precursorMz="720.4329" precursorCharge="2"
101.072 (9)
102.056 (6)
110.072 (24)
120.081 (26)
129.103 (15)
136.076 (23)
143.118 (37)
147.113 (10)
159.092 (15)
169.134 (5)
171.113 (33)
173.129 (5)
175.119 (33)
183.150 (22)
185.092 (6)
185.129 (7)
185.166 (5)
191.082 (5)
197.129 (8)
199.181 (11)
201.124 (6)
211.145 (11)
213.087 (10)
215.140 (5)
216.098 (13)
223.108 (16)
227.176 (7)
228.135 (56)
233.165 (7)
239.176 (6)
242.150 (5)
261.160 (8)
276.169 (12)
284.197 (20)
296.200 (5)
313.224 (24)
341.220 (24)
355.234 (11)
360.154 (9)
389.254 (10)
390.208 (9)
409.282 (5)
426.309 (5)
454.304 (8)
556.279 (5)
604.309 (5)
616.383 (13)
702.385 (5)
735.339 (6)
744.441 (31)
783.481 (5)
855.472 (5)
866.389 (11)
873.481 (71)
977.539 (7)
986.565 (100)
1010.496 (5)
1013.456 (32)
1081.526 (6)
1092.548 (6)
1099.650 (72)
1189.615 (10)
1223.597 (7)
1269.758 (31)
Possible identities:
1. AVGLLLEQNLITR (confidence 0.99)
Formula: C64H114N18O19
Explained intensity: 61%
Bonds covered: 10 of 12
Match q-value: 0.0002
Source protein: MarR family protein (SRIMR7_01255, A0ABY3YTX1)
Position in protein: 66-78
Taxon: Streptomyces rimosus
Residues the ladder does not order: A1-V2, N9-L10
Fragment matches: 101.072 (immonium Q) | 102.056 (immonium E) | 143.118 (a2) | 171.113 (b2) | 175.119 (y1) | 197.129 (int IT-H2O) | 199.181 (int LL-CO) | 215.140 (int IT) | 227.176 (int LL) | 228.135 (b3) | 276.169 (y2) | 284.197 (int GLL) | 313.224 (a4) | 341.220 (b4) | 389.254 (y3) | 426.309 (a5) | 454.304 (b5) | 616.383 (y5) | 744.441 (y6) | 855.472 (y7-H2O) | 873.481 (y7) | 986.565 (y8) | 1099.650 (y9) | 1269.758 (y11)

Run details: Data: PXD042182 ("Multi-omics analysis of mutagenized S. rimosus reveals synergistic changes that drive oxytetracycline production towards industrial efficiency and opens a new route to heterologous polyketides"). The sample comes from Streptomyces rimosus subsp. rimosus. Glass-bead lysis in ammonium bicarbonate, trifluoroethanol, DTT/iodoacetamide, trypsin digestion, SepPak cleanup; nanoLC C18 67 min gradient on Q Exactive Plus, data-dependent top 10 HCD; MaxQuant label-free quantification. Sample details: material: cells. For digestion, trypsin was used. Processing: isotope clusters collapsed and converted to charge 1; other peaks left as measured.